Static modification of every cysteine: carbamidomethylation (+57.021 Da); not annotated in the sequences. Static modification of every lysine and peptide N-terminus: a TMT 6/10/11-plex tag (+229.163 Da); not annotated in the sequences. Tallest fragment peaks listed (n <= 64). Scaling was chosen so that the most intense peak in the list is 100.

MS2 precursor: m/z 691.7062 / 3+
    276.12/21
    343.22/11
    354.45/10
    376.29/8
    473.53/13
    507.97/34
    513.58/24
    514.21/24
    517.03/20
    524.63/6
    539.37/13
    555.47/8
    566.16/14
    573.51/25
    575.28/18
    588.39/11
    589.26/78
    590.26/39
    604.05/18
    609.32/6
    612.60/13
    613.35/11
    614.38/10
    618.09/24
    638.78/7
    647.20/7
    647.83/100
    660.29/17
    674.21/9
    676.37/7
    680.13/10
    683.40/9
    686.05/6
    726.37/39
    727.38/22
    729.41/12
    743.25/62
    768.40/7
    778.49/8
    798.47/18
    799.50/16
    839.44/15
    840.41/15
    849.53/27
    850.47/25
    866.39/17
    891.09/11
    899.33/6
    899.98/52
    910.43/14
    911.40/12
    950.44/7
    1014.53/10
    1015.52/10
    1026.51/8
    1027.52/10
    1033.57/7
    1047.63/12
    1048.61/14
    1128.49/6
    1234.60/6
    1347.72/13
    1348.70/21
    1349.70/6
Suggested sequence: VTTGPIFSMALHPSETR (prob. 99%)
Cleavages seen: 10 of 16
Source protein: WD repeat-containing protein 76 (WDR76, Q9H967)
Residues: 311-327
Protein's organism: Homo sapiens
Measured neutral mass: 2072.097 Da
Order not shown by the fragments: V1-G4, P5-I6, P13-E15
Annotation: 276.12 -> y_2; 507.97 -> b_8-H2O++; 517.03 -> b_8++; 573.51 -> b_9-H2O++; 588.39 -> b_4; 589.26 -> y_5; 590.26 -> y_5 isotope; 618.09 -> b_10++; 638.78 -> y_11++; 726.37 -> y_6; 727.38 -> y_6 isotope; 743.25 -> y_13++ or b_12++; 798.47 -> b_6; 839.44 -> y_7; 899.33 -> b_15++; 910.43 -> y_8; 950.44 -> b_16++; 1014.53 -> b_8-H2O; 1128.49 -> y_10; 1234.60 -> b_10; 1347.72 -> b_11

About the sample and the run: The sample was obtained from Homo sapiens. The sample: run type: fraction series; strain: Jurkat; material: cells; health: T-cell acute lymphoblastic leukemia cell line; time: 4 hours; tmt channels: vehicle (DMSO) x3, ALV1 1 µM, ALV2 1 µM; fraction: 1. Digestion enzyme: trypsin. Instrument: Orbitrap Fusion Lumos, CID. Fragments were measured at unit resolution, so match them within 0.5 m/z.